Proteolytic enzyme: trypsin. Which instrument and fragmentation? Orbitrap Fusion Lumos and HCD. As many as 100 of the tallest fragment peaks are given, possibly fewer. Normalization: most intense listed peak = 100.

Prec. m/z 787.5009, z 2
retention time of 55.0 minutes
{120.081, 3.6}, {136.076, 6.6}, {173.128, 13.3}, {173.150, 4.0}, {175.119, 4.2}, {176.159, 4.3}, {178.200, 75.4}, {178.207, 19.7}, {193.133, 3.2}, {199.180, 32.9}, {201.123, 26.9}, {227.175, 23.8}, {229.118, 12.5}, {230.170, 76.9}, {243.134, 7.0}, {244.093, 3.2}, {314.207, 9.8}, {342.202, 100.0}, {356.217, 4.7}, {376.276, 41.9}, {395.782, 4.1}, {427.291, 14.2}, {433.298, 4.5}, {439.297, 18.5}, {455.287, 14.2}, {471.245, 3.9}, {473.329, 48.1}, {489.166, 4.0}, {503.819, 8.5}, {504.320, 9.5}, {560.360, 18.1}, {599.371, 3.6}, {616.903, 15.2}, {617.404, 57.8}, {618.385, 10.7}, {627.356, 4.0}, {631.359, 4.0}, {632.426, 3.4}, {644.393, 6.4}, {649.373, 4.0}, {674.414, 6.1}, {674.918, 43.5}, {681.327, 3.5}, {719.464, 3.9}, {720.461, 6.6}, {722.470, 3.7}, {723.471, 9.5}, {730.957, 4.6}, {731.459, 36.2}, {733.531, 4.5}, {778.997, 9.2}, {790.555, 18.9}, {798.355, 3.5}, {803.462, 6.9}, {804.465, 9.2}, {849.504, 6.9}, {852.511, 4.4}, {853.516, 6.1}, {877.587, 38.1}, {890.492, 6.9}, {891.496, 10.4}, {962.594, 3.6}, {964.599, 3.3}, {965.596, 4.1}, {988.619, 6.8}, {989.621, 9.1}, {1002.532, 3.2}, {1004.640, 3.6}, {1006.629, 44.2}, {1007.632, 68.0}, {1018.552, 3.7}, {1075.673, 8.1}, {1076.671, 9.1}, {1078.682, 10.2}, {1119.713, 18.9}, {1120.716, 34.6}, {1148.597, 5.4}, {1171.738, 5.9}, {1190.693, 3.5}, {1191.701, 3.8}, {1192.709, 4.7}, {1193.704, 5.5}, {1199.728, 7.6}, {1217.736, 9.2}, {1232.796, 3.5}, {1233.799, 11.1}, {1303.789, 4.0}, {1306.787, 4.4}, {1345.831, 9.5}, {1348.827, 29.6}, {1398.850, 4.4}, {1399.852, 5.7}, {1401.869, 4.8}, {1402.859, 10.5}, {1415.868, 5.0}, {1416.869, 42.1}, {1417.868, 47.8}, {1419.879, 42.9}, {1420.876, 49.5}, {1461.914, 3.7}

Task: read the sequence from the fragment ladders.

In neutral form, the 2+ precursor at m/z 787.5009 has a mass of 1572.987 Da.

For the y series, read from the C-terminus and start from water plus a proton (19.018):
y1 376.276: +357.258 = K(+229.16)
y2 733.531: +357.255 = K(+229.16)
y3 790.555: +57.024 = G
y4 877.587: +87.032 = S
y5 1006.629: +129.042 = E
y6 1119.713: +113.084 = L/I
y7 1232.796: +113.083 = L/I
Interval from the last y ion to the full peptide (MH+): 341.20 = a gap of unknown composition

In the b series, reading runs from the N-terminus and begins at a proton (1.007):
b2 227.175: +226.168 = a mass that would fit L/I + L/I
b3 342.202: +115.027 = D
b4 455.287: +113.085 = L/I

What the steps support is [gap 226.168]DLLESGK(tmt)K(tmt); they leave the rest open. L is written for L/I.

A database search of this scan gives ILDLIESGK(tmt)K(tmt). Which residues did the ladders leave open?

226.168 Da is IL, whose residues add up to 226.168.
Peptide mass: 1572.986 Da (calculated).

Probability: 0.99
Labelled peaks:
* 342.202 = b3
* 230.170 = whole tag
* 1006.629 = y5
* 376.276 = y1
* 877.587 = y4
* 199.180 = a2
* 227.175 = b2
* 790.555 = y3
* 1119.713 = y6
* 560.360 = y6^2+
* 616.903 = y7^2+
* 427.291 = a4
* 455.287 = b4
* 314.207 = a3
* 504.320 = y5^2+ iso1
* 503.819 = y5^2+
* 988.619 = y5-H2O
* 674.414 = y8^2+
* 356.217 = internal LIE
* 730.957 = y9^2+
* 733.531 = y2
* 631.359 = internal ESGK(tmt)
* 471.245 = internal DLIE
* 1232.796 = y7